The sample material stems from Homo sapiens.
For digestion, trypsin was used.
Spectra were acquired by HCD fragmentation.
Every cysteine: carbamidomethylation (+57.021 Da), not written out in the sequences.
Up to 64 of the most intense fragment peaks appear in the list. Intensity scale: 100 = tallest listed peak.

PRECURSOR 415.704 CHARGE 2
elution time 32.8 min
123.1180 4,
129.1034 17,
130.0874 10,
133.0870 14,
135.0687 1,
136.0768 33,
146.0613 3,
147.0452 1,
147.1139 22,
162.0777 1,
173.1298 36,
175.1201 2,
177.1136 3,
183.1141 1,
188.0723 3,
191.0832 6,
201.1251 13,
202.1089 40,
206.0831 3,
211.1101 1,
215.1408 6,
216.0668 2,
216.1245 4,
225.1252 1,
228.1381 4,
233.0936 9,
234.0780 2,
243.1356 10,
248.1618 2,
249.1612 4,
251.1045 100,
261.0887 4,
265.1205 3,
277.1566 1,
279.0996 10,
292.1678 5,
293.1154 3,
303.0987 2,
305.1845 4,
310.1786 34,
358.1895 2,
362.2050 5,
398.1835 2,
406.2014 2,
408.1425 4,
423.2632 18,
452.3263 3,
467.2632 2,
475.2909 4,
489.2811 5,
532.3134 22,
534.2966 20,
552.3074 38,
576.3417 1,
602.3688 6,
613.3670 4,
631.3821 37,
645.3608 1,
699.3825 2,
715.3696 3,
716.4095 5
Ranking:
* DYELYK 98%
Elemental formula: C39H55N7O13
Monoisotopic mass: 829.3858 Da
From protein: THO complex subunit 5 (THOC5, Q13769)
Position in protein: 51-56
Taxon: Homo sapiens
Peak assignments: 147.1139 [y1] | 310.1786 [y2] | 423.2632 [y3] | 552.3074 [y4] | 715.3696 [y5] | 358.1895 [y5++] | 279.0996 [b2] | 408.1425 [b3] | 129.1034 [y1-H2O] | 130.0874 [y1-NH3] | 292.1678 [y2-H2O] | 534.2966 [y4-H2O] | 261.0887 [b2-H2O] | 251.1045 [a2] | 215.1408 [internal-EL-CO] | 225.1252 [internal-EL-H2O] | 243.1356 [internal-EL] | 249.1612 [internal-LY-CO] | 265.1205 [internal-YE-CO] | 277.1566 [internal-LY] | 293.1154 [internal-YE] | 406.2014 [internal-YEL] | 136.0768 [imm(Y)]